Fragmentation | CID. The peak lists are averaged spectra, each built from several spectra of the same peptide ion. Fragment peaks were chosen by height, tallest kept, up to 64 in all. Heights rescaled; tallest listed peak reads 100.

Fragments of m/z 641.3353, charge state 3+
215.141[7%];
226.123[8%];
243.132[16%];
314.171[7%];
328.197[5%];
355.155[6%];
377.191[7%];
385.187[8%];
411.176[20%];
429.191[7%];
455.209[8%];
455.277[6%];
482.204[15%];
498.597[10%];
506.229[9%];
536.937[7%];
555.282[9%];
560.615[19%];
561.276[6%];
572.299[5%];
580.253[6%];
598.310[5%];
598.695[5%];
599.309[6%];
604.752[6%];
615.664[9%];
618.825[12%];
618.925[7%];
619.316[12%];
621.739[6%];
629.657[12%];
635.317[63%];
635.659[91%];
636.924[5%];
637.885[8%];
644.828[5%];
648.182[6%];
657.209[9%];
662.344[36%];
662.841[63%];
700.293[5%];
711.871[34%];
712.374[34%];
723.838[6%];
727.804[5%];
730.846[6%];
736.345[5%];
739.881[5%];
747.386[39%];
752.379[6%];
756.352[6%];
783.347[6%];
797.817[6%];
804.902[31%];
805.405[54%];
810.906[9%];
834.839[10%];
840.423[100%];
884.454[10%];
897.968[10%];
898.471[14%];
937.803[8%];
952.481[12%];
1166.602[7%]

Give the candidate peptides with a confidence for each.
1. ELADAVSQRPVHLEMAR (prob. 0.99)

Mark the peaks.
a2 = 215.141, b2 = 243.132, b3 = 314.171, y3 = 377.191, b4-H2O = 411.176, b4 = 429.191, b5-H2O = 482.204, y4 = 506.229, y14 3+ = 536.937, y15 3+ = 560.615, y16 3+ = 598.310, b6 = 599.309, y10 2+ = 618.825, y5 = 619.316, precursor-H2O 3+ = 635.317, precursor-NH3 3+ = 635.659, y11 2+ = 662.344, y12 2+ = 711.871, y12 2+ 13C = 712.374, y13 2+ = 747.386, y6 = 756.352, y14 2+ = 804.902, y14 2+ 13C = 805.405, y15 2+ = 840.423, y8 = 952.481, b11 = 1166.602